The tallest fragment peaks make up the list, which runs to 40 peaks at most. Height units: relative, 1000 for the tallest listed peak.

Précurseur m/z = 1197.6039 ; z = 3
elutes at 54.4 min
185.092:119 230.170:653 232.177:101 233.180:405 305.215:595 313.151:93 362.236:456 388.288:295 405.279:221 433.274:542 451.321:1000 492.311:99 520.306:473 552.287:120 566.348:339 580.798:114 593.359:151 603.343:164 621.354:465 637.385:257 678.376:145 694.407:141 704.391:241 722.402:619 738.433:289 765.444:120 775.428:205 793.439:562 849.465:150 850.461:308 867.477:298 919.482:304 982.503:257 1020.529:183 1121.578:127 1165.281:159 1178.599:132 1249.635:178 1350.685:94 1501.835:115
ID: (tmtpro)-GASTTAGS(ph)TTGATTGANAVQSK(tmtpro)DETADK(tmtpro)
Confidence: 65%
Lower-ranked matches: (tmtpro)-GASTTAGSTT(ph)GATTGANAVQSK(tmtpro)DETADK(tmtpro), 15%; (tmtpro)-GASTTAGST(ph)TGATTGANAVQSK(tmtpro)DETADK(tmtpro), 15%
Organism: Plasmodium falciparum
Peak identities (top candidate):
185.092:119(?) 230.170:653(?) 232.177:101(?) 233.180:405(?) 305.215:595(tag ion) 313.151:93(?) 362.236:456(b(1)) 388.288:295(?) 405.279:221(a(2)) 433.274:542(b(2)) 451.321:1000(y(1)) 492.311:99(a(3)) 520.306:473(b(3)) 552.287:120(?) 566.348:339(y(2)) 580.798:114(?) 593.359:151(a(4)) 603.343:164(b(4)-H2O) 621.354:465(b(4)) 637.385:257(y(3)) 678.376:145(?) 694.407:141(a(5)) 704.391:241(b(5)-H2O) 722.402:619(b(5)) 738.433:289(y(4)) 765.444:120(a(6)) 775.428:205(b(6)-H2O) 793.439:562(b(6)) 849.465:150(y(5)-H2O) 850.461:308(b(7)) 867.477:298(y(5)) 919.482:304(b(8)-H3PO4) 982.503:257(y(6)) 1020.529:183(b(9)-H3PO4) 1121.578:127(b(10)-H3PO4) 1165.281:159(?) 1178.599:132(b(11)-H3PO4) 1249.635:178(b(12)-H3PO4) 1350.685:94(b(13)-H3PO4) 1501.835:115(y(8))

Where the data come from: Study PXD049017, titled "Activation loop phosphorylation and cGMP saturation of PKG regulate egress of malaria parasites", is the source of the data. Organism: Plasmodium falciparum 3D7. Sample conditions: strain: 3D7; material: schizonts; treatment: compound 2 for 2 h then washout for 15 min; extract: phosphopeptides (SMOAC TiO2 and Fe-NTA), high pH reversed-phase fraction; tmt mix: PKG-GFP control, pkg T695A and pkg T695E lines (rapamycin treated), 3 biological x 2 technical replicates; fraction: 4. The peptides result from digestion with trypsin. Instrument = Orbitrap Eclipse; fragmentation = HCD.